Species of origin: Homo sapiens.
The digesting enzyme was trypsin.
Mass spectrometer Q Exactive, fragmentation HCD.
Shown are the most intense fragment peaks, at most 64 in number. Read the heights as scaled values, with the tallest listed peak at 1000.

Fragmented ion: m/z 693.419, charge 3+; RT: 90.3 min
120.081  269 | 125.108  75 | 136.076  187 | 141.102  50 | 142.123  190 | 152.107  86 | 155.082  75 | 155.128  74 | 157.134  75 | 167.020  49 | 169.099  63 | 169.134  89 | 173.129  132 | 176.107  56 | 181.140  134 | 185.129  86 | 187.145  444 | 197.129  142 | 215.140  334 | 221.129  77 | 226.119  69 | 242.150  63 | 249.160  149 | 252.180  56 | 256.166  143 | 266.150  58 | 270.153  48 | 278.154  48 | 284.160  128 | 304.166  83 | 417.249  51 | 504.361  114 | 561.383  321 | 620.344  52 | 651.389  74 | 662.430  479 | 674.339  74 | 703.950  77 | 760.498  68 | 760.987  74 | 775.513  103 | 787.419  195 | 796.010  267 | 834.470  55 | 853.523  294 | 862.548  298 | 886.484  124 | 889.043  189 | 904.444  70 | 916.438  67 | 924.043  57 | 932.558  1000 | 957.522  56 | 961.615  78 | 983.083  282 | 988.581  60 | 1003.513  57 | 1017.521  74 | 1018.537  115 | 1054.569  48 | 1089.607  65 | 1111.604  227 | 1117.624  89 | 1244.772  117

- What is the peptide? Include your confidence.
  * LTSADALR[Label:13C(6)]PSVVSITGPLIR[Label:13C(6)] [0.99]

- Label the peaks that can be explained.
  155.082,GP internal
157.134,AL-28 internal
181.140,y(1)
185.129,AL internal
187.145,a(2)
197.129,b(2)-18
215.140,b(2)
284.160,b(3)-18
504.361,y(4)
561.383,y(5)
662.430,y(6)
703.950,y(13)^2+
760.498,y(14)^2+
775.513,y(7)
796.010,y(15)^2+
853.523,y(16)^2+
862.548,y(8)
889.043,y(17)^2+
924.043,y(18)-17^2+
932.558,y(18)^2+
961.615,y(9)
983.083,y(19)^2+
1117.624,b(11)
1244.772,y(12)

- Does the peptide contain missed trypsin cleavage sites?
  No missed sites.